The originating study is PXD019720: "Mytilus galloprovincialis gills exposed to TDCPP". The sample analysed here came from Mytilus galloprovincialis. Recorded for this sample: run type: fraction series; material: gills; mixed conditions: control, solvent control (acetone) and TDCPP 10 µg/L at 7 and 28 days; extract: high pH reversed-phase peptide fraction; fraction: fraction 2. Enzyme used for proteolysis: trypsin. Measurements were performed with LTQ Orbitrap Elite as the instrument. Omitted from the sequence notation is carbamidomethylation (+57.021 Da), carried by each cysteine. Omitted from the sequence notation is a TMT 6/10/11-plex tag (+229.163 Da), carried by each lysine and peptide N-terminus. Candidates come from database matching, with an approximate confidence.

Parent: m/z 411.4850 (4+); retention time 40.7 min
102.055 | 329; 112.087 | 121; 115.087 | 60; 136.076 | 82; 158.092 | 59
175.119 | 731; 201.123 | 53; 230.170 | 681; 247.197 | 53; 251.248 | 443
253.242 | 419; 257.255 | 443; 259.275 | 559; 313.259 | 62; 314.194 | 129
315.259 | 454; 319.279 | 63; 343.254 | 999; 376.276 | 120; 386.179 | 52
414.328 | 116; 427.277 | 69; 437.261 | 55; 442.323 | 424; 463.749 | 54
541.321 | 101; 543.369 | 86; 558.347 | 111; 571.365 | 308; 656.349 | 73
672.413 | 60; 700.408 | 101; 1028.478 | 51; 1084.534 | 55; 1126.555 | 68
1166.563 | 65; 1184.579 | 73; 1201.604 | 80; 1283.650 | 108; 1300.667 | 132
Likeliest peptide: LVEENRDNIRR, firm
Modified residues: only the fixed ones
Formula: C65[13C]4H120N23[15N]O22
Mass error: -0.3 ppm
Intensity explained: 67%
Bonds covered: 6 of 10
Species: Mytilus galloprovincialis
Precursor neutral mass: 1641.911 Da
Residues the ladder does not order: N5-D7, N8-R10
Marked peaks:
102.055 | 329 immonium E; 112.087 | 121 immonium R-NH3; 115.087 | 60 ?; 136.076 | 82 ?; 158.092 | 59 y(1)-NH3
175.119 | 731 y(1); 201.123 | 53 ?; 230.170 | 681 tag ion; 247.197 | 53 ?; 251.248 | 443 ?
253.242 | 419 ?; 257.255 | 443 ?; 259.275 | 559 ?; 313.259 | 62 ?; 314.194 | 129 y(2)-NH3
315.259 | 454 a(1); 319.279 | 63 ?; 343.254 | 999 b(1); 376.276 | 120 ?; 386.179 | 52 NRD internal
414.328 | 116 a(2); 427.277 | 69 y(3)-NH3; 437.261 | 55 ?; 442.323 | 424 b(2); 463.749 | 54 y(7)-NH3(2+)
541.321 | 101 y(4)-NH3; 543.369 | 86 a(3); 558.347 | 111 y(4); 571.365 | 308 b(3); 656.349 | 73 y(5)-NH3
672.413 | 60 a(4); 700.408 | 101 b(4); 1028.478 | 51 ?; 1084.534 | 55 ?; 1126.555 | 68 ?
1166.563 | 65 ?; 1184.579 | 73 y(9)-NH3; 1201.604 | 80 y(9); 1283.650 | 108 y(10)-NH3; 1300.667 | 132 y(10)